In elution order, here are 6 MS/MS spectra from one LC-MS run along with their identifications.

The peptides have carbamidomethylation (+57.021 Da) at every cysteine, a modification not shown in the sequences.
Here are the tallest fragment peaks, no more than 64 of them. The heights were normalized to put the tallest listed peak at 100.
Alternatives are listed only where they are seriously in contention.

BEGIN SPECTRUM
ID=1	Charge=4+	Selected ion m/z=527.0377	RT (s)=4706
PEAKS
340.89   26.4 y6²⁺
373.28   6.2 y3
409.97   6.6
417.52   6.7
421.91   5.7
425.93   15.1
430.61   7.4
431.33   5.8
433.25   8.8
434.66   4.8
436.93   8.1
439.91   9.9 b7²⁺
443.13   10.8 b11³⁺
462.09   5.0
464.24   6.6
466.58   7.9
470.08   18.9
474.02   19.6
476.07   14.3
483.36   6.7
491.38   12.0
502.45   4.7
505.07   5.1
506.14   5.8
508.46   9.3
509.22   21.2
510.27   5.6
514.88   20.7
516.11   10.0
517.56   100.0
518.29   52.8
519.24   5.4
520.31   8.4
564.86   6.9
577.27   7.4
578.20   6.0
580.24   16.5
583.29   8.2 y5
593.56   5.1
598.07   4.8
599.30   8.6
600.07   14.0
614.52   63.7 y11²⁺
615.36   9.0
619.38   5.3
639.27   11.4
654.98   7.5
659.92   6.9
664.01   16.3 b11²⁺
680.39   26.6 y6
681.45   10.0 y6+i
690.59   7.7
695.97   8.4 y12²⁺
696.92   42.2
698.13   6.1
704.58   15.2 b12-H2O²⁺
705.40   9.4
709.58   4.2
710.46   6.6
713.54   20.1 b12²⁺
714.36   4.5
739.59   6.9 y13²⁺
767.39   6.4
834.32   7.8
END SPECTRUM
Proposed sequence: QKLEESYPTHLVPPLPEK (99%)

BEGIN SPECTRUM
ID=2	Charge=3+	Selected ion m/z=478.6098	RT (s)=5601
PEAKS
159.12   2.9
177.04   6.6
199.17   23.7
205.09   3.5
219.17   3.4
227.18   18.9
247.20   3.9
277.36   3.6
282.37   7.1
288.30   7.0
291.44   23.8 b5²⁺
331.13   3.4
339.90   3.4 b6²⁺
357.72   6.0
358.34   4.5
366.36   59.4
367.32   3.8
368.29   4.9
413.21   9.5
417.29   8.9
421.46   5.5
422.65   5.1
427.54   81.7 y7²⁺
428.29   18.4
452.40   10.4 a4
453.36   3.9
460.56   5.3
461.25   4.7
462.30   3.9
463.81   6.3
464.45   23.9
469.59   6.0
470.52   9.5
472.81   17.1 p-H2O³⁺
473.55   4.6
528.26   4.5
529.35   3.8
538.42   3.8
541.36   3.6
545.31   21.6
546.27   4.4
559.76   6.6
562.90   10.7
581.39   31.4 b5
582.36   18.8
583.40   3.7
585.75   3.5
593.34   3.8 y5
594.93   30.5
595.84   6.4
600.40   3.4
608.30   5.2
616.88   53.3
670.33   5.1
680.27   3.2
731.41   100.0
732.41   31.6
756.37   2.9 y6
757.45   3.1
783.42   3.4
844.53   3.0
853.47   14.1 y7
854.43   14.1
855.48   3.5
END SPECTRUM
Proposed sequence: RPIITPYIDAFK (90%)

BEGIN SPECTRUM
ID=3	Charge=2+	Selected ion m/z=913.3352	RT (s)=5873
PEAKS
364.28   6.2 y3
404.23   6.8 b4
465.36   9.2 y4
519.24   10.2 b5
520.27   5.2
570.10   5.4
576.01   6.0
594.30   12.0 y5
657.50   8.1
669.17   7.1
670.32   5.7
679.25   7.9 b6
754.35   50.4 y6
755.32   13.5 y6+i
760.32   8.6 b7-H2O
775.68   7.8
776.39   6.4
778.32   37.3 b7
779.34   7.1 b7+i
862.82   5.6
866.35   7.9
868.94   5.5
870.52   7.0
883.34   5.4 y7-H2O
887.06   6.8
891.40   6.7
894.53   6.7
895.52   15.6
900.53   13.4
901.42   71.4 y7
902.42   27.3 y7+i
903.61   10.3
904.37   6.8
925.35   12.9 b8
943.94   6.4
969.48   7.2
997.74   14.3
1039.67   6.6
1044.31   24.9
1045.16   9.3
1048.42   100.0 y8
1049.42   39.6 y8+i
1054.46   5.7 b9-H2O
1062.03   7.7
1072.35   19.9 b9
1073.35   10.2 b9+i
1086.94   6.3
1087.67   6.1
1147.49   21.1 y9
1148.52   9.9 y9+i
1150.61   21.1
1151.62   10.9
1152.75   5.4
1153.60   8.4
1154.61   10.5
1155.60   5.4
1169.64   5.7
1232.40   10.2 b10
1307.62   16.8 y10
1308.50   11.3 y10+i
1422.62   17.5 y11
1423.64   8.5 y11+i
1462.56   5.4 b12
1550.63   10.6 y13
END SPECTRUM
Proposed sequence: DCGADCVFFCETCGK (99%)

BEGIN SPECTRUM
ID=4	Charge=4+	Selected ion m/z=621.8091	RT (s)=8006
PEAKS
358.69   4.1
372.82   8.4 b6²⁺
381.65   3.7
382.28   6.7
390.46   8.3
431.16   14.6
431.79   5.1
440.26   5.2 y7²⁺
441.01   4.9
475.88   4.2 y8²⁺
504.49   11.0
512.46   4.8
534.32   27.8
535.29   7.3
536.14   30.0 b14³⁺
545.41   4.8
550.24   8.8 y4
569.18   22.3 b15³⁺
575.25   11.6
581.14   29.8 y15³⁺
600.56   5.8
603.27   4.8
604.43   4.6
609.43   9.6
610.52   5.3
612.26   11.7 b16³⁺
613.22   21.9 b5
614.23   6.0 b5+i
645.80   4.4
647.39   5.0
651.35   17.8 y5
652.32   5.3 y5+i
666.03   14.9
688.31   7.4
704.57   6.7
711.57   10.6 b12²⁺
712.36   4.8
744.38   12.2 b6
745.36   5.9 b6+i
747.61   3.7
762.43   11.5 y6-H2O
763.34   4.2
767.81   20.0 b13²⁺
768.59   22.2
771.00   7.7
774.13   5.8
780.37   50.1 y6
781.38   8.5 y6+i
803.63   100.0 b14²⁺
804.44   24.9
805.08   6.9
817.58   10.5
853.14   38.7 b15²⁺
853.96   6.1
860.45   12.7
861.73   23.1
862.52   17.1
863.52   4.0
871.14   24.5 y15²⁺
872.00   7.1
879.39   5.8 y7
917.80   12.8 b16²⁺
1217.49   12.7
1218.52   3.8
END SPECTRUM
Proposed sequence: IRDDLMPLCHVALAVETCGWK (90%)

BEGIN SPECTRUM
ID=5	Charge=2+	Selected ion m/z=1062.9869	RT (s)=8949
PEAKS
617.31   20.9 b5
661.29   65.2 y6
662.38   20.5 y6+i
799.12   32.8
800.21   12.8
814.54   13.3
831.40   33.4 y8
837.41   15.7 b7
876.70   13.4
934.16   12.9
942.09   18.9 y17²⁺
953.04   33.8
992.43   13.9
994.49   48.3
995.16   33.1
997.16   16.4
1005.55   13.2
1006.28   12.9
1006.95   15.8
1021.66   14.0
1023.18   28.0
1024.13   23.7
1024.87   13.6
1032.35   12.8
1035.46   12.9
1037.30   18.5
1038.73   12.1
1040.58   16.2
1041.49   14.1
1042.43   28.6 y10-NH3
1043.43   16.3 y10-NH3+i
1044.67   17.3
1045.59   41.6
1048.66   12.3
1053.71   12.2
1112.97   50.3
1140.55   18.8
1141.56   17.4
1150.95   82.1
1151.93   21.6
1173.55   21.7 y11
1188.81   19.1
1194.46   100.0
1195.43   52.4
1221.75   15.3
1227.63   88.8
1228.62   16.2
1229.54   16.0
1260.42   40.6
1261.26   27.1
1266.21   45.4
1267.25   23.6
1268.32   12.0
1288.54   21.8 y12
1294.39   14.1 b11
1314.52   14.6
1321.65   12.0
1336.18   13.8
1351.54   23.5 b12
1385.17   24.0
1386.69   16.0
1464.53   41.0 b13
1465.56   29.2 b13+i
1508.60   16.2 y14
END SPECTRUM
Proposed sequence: (ac)-AELNFGYDNPMGLGSNDLR (90%)

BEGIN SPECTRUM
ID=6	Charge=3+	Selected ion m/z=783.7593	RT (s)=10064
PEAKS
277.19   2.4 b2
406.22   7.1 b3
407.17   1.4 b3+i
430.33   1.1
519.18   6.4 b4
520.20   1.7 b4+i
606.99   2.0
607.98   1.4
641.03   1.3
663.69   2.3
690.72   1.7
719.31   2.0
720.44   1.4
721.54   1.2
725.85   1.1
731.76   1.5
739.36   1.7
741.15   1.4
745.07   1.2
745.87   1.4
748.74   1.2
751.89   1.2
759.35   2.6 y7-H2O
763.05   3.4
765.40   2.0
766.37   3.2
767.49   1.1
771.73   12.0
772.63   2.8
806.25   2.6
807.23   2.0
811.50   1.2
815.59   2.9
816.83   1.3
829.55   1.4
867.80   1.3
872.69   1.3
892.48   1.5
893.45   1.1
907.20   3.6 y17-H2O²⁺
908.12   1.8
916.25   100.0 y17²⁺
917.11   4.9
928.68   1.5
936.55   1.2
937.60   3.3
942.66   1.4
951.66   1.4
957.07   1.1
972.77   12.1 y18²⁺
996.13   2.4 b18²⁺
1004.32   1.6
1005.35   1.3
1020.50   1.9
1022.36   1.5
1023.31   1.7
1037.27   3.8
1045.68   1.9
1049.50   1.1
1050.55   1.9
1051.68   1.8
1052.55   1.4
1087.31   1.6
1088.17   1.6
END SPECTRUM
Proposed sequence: (ac)-SFEIPTGLTDLLQDFTVAVLK (90%)

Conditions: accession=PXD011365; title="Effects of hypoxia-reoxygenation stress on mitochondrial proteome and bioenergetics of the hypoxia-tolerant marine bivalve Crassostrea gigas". Biological source: Magallana gigas. Sample conditions: material: gill mitochondria; extract: phosphoprotein-enriched mitochondrial proteins. Cleaved with trypsin. Fragmentation: CID. Fragment tolerance: 0.5 m/z.